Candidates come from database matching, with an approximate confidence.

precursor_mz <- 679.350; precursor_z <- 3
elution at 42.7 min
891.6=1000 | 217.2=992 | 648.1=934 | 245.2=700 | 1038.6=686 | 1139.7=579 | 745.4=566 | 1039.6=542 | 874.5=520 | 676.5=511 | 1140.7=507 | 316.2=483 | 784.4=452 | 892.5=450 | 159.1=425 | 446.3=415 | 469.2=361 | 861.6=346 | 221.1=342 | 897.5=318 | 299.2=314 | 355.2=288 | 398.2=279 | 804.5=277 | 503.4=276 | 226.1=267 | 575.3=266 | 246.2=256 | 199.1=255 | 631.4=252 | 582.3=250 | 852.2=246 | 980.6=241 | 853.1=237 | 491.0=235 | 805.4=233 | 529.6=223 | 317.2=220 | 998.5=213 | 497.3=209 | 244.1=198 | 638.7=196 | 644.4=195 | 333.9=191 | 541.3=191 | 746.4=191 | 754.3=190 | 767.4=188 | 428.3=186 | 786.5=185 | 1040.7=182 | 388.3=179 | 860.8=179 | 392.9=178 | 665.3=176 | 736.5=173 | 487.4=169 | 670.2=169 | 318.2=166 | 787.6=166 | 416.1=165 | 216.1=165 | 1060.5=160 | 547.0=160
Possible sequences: {"MLAPQENITFSQTESIVK": "99%"}
PTMs: none
Intensity explained: 49%
Cleavages seen: 13 of 17
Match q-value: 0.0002
From protein: Beta-xylanase (Ccel_2320, B8I5C0)
Protein's organism: Ruminiclostridium cellulolyticum
Precursor neutral mass: 2035.028 Da
Order not fixed by the main ion series: M1-L2, P4-Q5, S15-I16, V17-K18
Peak assignments: 217.2 a2+, 245.2 b2+, 246.2 y2+, 316.2 b3+, 446.3 y4+, 491.0 b9-H2O++, 541.3 b5+, 575.3 y5+, 670.2 b6+, 676.5 y6+, 767.4 b7-NH3+, 784.4 b7+, 804.5 y7+, 874.5 y8-NH3+, 891.6 y8+, 892.5 y8+ 13C, 897.5 b8+, 998.5 b9+, 1038.6 y9+, 1039.6 y9+ 13C, 1139.7 y10+, 1140.7 y10+ 13C

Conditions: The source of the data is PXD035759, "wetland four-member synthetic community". Sample details: organism: Ruminiclostridium cellulolyticum + Desulfovibrio vulgaris + Methanospirillum hungatei + Methanosaeta concilii; strain: H10 + Hildenborough + JF-1 + GP6; material: cells (quad-culture cell pellet); medium: modified VM medium with 10 g/L cellulose. Cleavage enzyme: trypsin. How were the spectra acquired? On LTQ Orbitrap Elite, using HCD. The fragment scans are low resolution (about ±0.5 m/z).